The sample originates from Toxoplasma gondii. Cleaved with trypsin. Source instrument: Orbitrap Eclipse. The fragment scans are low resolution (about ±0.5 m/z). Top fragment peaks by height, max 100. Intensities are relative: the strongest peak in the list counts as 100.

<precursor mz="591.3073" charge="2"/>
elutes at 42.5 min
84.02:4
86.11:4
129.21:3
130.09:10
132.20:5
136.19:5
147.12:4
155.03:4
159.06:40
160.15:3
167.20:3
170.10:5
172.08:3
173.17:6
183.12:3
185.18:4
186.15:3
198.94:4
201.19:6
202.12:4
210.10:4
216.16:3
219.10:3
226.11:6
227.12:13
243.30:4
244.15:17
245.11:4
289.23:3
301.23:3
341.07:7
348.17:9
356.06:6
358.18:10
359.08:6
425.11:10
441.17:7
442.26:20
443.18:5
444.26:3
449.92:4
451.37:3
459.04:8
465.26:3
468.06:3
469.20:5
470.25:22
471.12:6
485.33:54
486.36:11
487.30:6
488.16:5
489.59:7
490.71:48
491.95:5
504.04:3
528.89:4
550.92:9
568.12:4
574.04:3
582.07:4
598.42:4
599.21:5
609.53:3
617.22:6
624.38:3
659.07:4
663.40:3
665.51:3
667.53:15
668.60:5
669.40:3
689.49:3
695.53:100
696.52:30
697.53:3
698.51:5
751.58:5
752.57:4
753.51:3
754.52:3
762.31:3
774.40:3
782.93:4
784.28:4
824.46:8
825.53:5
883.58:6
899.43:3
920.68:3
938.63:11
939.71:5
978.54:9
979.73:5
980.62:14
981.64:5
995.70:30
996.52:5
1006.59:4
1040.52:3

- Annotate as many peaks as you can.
  * 289.23 = y2
* 485.33 = y4
* 598.42 = y5
* 695.53 = y6
* 348.17 = y6++
* 824.46 = y7
* 938.63 = y8
* 995.70 = y9
* 244.15 = b2
* 358.18 = b3
* 978.54 = y9-NH3
* 226.11 = b2-H2O
* 227.12 = b2-NH3
* 341.07 = b3-NH3
* 469.20 = b4-H2O
* 470.25 = b4-NH3
* 216.16 = a2
* 86.11 = immonium L/I
* 471.12 = b4-NH3 isotope
* 486.36 = y4 isotope
* 696.52 = y6 isotope
* 939.71 = y8 isotope
* 979.73 = y9-NH3 isotope
* 996.52 = y9 isotope

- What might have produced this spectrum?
  WGNEPIPVNR (confidence 0.99)

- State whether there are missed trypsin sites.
  Missed cleavages: none.

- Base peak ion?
  The annotation at m/z 695.53 is y6, which stands for the last 6 residues (PIPVNR), charge 1+.

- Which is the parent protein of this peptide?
  Uncharacterized protein (TGME49_223040, S8FBB2), residues 45 to 54.

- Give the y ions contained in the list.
  y2, y4, y5, y6, y7, y8 and y9.